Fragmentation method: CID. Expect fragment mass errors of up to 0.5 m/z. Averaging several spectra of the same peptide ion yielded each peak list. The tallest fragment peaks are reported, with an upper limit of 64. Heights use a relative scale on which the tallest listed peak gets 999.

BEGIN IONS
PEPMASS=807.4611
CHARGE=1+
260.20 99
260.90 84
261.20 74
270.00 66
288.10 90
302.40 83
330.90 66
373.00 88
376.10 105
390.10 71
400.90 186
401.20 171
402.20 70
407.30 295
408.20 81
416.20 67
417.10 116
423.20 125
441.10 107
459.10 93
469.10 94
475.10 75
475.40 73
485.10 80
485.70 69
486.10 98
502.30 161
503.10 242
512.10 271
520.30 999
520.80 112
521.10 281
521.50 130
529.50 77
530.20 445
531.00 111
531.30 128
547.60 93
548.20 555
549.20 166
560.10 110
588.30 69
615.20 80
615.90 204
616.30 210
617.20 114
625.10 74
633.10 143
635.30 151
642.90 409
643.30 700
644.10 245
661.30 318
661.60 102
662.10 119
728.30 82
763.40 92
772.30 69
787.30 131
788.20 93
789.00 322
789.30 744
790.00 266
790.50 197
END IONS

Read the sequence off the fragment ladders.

Converting the precursor at m/z 807.4611 (1+) to neutral mass gives 806.454 Da.

y ions: C-terminus first, starting mass water plus a proton (19.018):
y? 407.30: +388.28 = a gap (residues unknown)
y? 520.30: +113.00 = L/I
y? 635.30: +115.00 = D
From the last y ion to the whole peptide (MH+): 172.16 = a gap (could be A + T, or D + G, in either order)

Beginning at a proton (1.007), read the b ions from the N-terminus:
b? 288.10: +287.09 = a gap (could be M + R, or T + W, in either order)
b? 401.20: +113.10 = L/I
b? 548.20: +147.00 = F
b? 661.30: +113.10 = L/I
Taking water and the last b ion from MH+ leaves 128.15 = K/Q

Together the steps give [gap 172.16]DLFL(K/Q), with each open stretch written as its mass. Mass does not tell L from I, so L stands for either.

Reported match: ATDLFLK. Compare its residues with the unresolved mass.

AT accounts for the 172.16 gap (calc. 172.085).
Total: 806.454 Da calculated, 806.454 Da from the precursor.

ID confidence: near certain, 99%
What each peak is: 520.30 (y4), 789.30 (precursor-H2O), 643.30 (b6-H2O), 548.20 (b5), 530.20 (b5-H2O), 661.30 (b6), 407.30 (y3), 401.20 (b4), 549.20 (b5 13C), 635.30 (y5), 288.10 (b3), 408.20 (y3 13C)